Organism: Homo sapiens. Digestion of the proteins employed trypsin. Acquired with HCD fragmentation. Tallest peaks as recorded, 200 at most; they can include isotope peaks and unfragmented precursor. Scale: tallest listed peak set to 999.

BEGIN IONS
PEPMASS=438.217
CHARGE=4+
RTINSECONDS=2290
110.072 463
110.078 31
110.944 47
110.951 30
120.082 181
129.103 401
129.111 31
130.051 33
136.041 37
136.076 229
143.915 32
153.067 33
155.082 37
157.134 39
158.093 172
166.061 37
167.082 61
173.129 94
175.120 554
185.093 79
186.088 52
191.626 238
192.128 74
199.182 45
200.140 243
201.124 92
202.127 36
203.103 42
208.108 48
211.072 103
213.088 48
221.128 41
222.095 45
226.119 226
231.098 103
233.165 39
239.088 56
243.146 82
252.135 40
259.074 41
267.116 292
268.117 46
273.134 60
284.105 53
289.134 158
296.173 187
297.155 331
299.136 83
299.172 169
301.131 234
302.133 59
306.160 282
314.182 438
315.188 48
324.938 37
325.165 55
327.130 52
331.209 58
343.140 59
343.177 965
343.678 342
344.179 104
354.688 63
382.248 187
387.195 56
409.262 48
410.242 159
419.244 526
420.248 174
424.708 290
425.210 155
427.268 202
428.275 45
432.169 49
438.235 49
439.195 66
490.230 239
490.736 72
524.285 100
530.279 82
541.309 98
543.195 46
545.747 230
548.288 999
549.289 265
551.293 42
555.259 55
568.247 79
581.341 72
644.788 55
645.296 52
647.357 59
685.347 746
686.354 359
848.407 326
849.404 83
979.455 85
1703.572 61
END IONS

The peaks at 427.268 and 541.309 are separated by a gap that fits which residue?
The separation is 114.041, consistent with asparagine (N) at residue mass 114.043.

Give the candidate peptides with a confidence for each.
KNAINTEMYHEIMR
ID confidence: very strong
Competing matches: none in contention

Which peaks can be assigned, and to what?
110.07	imm. H
136.08	imm. Y
158.09	y1-NH3
175.12	y1
186.09	int(NA)
203.10	int(TE-CO)
213.09	int(TE-H2O)
226.12	b2-NH3
231.10	int(TE)
243.15	b2
273.13	int(YH-CO)
289.13	y2-NH3
296.17	b3-H2O
297.16	b3-NH3
299.17	int(NAI)
301.13	int(YH)
302.13	int(YH) isotope
306.16	y2
314.18	b3
315.19	b3 isotope
343.18	y5^2
343.68	y5^2 isotope
344.18	y5^2 2nd isotope
409.26	b4-H2O
410.24	b4-NH3
419.24	y3
420.25	y3 isotope
424.71	y6^2
425.21	y6^2 isotope
427.27	b4
428.28	b4 isotope
432.17	int(MYH)
490.23	y7^2
490.74	y7^2 isotope
524.29	b5-NH3
530.28	y4-H2O
541.31	b5
545.75	y8-H2O^2
548.29	y4
549.29	y4 isotope
685.35	y5
686.35	y5 isotope
848.41	y6
849.40	y6 isotope
979.46	y7

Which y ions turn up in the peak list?
y1, y2, y3, y4, y5, y6 and y7.

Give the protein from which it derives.
Enoyl-CoA delta isomerase 2 (ECI2, O75521), residues 161 to 174.

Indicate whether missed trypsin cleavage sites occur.
1 (after K1).